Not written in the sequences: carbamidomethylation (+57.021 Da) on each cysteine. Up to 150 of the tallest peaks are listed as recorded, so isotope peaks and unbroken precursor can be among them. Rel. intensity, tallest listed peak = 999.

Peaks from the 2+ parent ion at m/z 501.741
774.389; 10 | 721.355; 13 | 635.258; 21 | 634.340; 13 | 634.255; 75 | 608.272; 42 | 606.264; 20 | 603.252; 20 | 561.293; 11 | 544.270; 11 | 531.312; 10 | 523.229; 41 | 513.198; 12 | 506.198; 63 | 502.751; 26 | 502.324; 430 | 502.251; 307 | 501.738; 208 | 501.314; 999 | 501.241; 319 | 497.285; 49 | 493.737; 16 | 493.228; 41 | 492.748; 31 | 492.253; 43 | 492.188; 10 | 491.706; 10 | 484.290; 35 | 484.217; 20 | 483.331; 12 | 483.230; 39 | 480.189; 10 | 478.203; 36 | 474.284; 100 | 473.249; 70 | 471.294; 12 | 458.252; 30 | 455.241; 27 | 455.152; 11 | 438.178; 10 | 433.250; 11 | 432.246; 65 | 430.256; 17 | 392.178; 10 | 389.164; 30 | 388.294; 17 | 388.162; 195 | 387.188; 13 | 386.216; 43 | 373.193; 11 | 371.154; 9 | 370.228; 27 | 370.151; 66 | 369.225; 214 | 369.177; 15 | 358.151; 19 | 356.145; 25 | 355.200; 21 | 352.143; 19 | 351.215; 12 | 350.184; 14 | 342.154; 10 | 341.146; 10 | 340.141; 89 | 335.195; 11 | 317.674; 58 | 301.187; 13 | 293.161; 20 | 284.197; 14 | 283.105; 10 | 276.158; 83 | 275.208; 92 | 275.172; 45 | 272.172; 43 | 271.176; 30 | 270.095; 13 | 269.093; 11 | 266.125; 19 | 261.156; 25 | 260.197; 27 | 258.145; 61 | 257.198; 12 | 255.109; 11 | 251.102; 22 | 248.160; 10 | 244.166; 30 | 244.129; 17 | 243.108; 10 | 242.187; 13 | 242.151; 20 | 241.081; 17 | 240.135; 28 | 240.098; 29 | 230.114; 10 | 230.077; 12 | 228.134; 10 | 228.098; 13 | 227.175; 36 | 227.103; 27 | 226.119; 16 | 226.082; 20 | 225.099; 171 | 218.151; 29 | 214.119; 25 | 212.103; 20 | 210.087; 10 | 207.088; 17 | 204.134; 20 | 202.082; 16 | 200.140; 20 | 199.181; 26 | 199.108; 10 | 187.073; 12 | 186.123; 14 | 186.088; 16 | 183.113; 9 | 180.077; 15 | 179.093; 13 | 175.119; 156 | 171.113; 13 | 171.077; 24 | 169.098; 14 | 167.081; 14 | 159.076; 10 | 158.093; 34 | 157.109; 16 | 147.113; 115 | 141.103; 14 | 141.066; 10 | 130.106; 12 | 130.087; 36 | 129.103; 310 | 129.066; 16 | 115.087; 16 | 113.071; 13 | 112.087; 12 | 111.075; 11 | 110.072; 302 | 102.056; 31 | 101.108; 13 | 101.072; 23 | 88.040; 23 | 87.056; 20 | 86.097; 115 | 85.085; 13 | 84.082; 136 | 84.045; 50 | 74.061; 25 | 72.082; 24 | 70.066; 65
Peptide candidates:
#1 (-17.03)-QQEHQPPR (confidence 99%)
Formula: C42H63N15O14
Theoretical neutral mass: 1001.4679 Da
Matched intensity: 23%
Bonds covered: 6 of 7
Taxon: Saccharomyces cerevisiae
Residues the ladder does not order: Q1-Q2
Peak identities: 110.072 (immonium H), 369.225 (y3), 501.738 (parent^2+), 175.119 (y1), 634.255 (b5), 70.066 (immonium P), 506.198 (b4), 317.674 (y5^2+), 84.045 (a1), 497.285 (y4), 272.172 (y2), 523.229 (int. QEHQ), 493.228 (parent-NH3^2+), 478.203 (a4), 158.093 (y1-NH3), 102.056 (immonium E), 240.098 (b2), 370.228 (y3 iso1), 101.072 (immonium Q), 635.258 (b5 iso1), 212.103 (a2), 606.264 (a5), 157.109 (y1-H2O), 634.340 (y5), 351.215 (y3-H2O), 112.087 (immonium R-NH3), 111.075 (immonium H iso1), 373.193 (y6-H2O^2+)

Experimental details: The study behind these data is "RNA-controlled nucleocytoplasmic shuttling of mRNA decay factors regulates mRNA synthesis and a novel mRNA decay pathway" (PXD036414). The sample under study is from Saccharomyces cerevisiae. The sample: treatment: anti-FLAG pull-down (bait Xrn1-FLAG); extract: SDS-PAGE in-gel tryptic digest. The protease used was trypsin. The peptide ions were fragmented by HCD; the mass spectrometer was Q Exactive.